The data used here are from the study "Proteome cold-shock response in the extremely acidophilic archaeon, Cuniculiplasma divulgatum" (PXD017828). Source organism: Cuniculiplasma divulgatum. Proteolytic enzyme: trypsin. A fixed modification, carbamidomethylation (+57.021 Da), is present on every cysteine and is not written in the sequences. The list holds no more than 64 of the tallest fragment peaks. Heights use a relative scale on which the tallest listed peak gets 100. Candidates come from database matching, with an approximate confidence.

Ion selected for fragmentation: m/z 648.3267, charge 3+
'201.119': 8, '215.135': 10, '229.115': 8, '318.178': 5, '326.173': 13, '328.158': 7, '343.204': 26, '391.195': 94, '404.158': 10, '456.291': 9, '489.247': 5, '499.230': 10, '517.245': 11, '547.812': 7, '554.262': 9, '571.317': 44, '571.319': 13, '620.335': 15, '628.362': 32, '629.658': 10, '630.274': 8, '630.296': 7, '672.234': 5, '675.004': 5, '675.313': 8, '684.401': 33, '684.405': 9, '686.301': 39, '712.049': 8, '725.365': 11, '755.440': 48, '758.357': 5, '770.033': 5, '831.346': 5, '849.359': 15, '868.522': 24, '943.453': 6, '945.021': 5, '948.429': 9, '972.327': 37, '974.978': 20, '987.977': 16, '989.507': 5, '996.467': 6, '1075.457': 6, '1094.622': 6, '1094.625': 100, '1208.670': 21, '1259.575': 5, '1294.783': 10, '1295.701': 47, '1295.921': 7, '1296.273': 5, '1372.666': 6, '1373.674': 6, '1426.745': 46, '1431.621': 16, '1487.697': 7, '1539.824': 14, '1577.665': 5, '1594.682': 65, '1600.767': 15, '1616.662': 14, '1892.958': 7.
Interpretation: GGTGMIMSNPELAIDLPAR
How sure: 99%
Mods: none
Elemental formula: C82H139N23O27S2
Precursor mass error: -3.6 ppm
Matched intensity: 36%
Cleavages seen: 11 of 18
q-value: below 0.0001
Source protein: DUF302 domain-containing protein (CPM_1598, A0A1N5W1Q0)
Location: 64-82
Organism: Cuniculiplasma divulgatum
Labelled peaks:
| m/z | ion |
|---|---|
| 755.440 | y7 |
| 1295.701 | y12 |
| 1426.745 | y13 |
| 343.204 | y3 |
| 868.522 | y8 |
| 1208.670 | y11 |
| 849.359 | b9 |
| 1600.767 | b16 |
| 1539.824 | y14 |
| 571.319 | y5 |
| 326.173 | int DLP |
| 517.245 | b6 |
| 499.230 | b6-H2O |
| 404.158 | b5 |
| 456.291 | y4 |
| 684.405 | y6 |
| 630.274 | b7-H2O |
| 1487.697 | b15 |
| 547.812 | y10^2 |
| 1373.674 | b14 M+1 |
| 1075.457 | b11 |
| 1094.622 | y10 |
| 1372.666 | b14 |
| 831.346 | b9-H2O |
| 1259.575 | b13 |
| 489.247 | a6 |